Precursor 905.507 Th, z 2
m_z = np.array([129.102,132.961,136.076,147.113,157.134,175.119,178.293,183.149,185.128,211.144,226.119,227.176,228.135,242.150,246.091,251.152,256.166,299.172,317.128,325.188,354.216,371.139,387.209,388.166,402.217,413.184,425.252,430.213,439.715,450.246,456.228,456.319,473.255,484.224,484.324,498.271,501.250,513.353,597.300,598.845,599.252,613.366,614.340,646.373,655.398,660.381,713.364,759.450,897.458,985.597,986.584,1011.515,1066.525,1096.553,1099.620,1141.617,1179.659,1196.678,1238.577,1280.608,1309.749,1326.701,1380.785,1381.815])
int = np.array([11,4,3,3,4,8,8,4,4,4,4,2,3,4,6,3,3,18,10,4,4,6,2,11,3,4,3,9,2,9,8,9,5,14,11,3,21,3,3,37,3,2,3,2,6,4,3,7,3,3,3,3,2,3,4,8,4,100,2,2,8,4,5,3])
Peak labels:
175.12 → y1 +R
484.32 → y4 +PLV
613.37 → y5 +E
985.60 → y8 +PKF
1099.62 → y10 +GG
1196.68 → y11 +P
598.85 → y11++
1309.75 → y12 +I
1380.79 → y13 +A
185.13 → b2 +AL
299.17 → b3 +N
430.21 → b4 +M
501.25 → b5 +A
614.34 → b6 +I
1326.70 → b13
1179.66 → y11-NH3
646.37 → y12-H2O++
413.18 → b4-NH3
484.22 → b5-NH3
597.30 → b6-NH3
157.13 → a2
402.22 → a4
473.26 → a5
183.15 → int IP-CO
211.14 → int IP
228.14 → int LN
246.09 → int NM
317.13 → int NMA
325.19 → int IPGG
Rank 1: ALNMAIPGGPKFEPLVR
Est. probability: 99%
Modified residues: none
Chemical formula: C83H136N22O21S
Bond coverage: 10 of 16
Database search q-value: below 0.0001
Protein match: Pre-mRNA-processing-splicing factor 8 (Prpf8, Q99PV0)
Taxon: Mus musculus
Neutral mass: 1808.999 Da
Stretches of unproven order: A1-L2, P10-F12, P14-V16

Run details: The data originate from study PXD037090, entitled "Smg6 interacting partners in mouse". This sample is of Mus musculus origin. Experimental condition: material: chromatoid body from testis; genotype: control (Smg6 floxed, Ngn3-Cre negative); extract: DDX4 immunoprecipitation (chromatoid body isolation). Cleaved with trypsin. Measured on LTQ Orbitrap Elite (HCD).